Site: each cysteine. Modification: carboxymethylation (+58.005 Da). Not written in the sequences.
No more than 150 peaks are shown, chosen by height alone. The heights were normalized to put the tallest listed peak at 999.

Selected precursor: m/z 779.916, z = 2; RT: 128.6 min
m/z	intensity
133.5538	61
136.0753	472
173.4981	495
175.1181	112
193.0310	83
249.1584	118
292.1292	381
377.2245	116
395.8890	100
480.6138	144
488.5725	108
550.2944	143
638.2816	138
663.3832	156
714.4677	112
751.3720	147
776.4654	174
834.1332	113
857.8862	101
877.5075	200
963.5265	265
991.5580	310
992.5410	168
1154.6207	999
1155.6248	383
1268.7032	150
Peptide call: GAYIYNTLIDFIR [99%]
PTMs: none
Chemical formula: C74H111N17O20
Calculated mass: 1557.8191 Da
Share of listed intensity explained: 58%
Measured neutral mass: 1557.817 Da
Residues whose order the peaks leave open: G1-Y3, D10-I12
Ion assignments: y9 = 1154.6207, imm. Y = 136.0753, y9 isotope = 1155.6248, b3 = 292.1292, y8 = 991.5580, y7 = 877.5075, y6 = 776.4654, y5 = 663.3832, y4 = 550.2944, y1 = 175.1181

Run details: The biological material was derived from Sus scrofa. The study compares the proteomes of decellularized extracellular matrix (dECM) biomaterials from two porcine tissue sources. Native vocal fold tissue, vocal fold dECM, and a commercial small intestinal submucosa dECM were each analysed in six runs. The protein sample was treated with trypsin for digestion. Instrument = Orbitrap Fusion.